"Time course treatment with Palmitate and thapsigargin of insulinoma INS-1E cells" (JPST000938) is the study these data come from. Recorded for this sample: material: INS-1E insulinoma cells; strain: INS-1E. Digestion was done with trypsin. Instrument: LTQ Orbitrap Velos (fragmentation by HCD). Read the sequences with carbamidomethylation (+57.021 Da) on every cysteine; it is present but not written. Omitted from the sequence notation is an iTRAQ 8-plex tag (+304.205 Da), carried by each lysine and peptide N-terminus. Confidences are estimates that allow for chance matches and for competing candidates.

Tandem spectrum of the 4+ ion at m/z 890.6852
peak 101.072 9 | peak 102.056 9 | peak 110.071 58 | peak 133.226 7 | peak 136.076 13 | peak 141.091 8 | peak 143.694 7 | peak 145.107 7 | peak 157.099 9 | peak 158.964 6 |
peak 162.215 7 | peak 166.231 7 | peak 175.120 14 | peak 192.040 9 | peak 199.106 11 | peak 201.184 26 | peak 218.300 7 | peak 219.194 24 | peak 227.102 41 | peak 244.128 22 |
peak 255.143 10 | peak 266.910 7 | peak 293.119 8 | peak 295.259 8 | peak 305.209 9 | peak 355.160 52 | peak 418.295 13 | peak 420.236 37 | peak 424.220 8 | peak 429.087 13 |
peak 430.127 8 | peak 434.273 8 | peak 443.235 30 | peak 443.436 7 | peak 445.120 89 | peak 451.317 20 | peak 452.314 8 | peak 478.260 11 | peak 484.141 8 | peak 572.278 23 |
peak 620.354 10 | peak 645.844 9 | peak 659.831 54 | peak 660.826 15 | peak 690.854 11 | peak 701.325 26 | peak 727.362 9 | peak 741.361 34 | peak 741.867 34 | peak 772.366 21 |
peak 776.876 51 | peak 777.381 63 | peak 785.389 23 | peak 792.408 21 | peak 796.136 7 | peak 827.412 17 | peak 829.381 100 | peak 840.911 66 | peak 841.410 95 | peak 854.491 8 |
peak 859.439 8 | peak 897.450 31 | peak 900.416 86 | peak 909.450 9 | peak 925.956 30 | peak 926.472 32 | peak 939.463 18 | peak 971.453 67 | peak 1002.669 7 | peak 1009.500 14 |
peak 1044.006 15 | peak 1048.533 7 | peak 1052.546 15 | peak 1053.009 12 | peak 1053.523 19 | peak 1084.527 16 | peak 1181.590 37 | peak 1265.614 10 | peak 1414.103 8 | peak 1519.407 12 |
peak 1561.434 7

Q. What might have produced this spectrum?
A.
- DSLGDFIEHYAQLGPSSPEQLAAGAEEGGGPR (99%)

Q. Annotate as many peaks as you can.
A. y(1) = 175.120, y(5) = 443.235, y(6) = 572.278, y(7) = 701.325, y(8) = 772.366, y(9) = 829.381, y(10) = 900.416, y(11) = 971.453, y(12) = 1084.527, b(1) = 420.236, b(3) = 620.354, b(5) = 792.408, b(6) = 939.463, b(7) = 1052.546, b(8) = 1181.590, b(9)^2 = 659.831, b(10)^2 = 741.361, b(11)^2 = 776.876, b(12)^2 = 840.911, b(13)^2 = 897.450, b(14)^2 = 925.956, y(2)-17 = 255.143, b(16)-17^2 = 1009.500, b(17)-17^2 = 1053.009, internal PE-28 = 199.106, internal PE = 227.102, internal PEQ = 355.160, imm. Q = 101.072, imm. E = 102.056, imm. H = 110.071, imm. Y = 136.076, tag ion = 305.209, b(10)^2 iso1 = 741.867, b(11)^2 iso1 = 777.381, b(12)^2 iso1 = 841.410, b(14)^2 iso1 = 926.472, b(17)-17^2 iso1 = 1053.523

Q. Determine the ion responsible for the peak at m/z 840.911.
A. m/z 840.911 is labelled b(12)^2, which refers to the first 12 residues (DSLGDFIEHYAQ), charge 2+.

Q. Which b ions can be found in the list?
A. b1, b3, b5, b6, b7, b8, b9, b10, b11, b12, b13 and b14.

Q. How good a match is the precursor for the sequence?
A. The m/z calculates to 890.6865, so the error is -1.5 ppm.

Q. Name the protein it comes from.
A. Transcriptional regulator protein Pur-beta (Purb, Q68A21, Rattus norvegicus), residues 88 to 119; it is shared, with other genes numbering 1.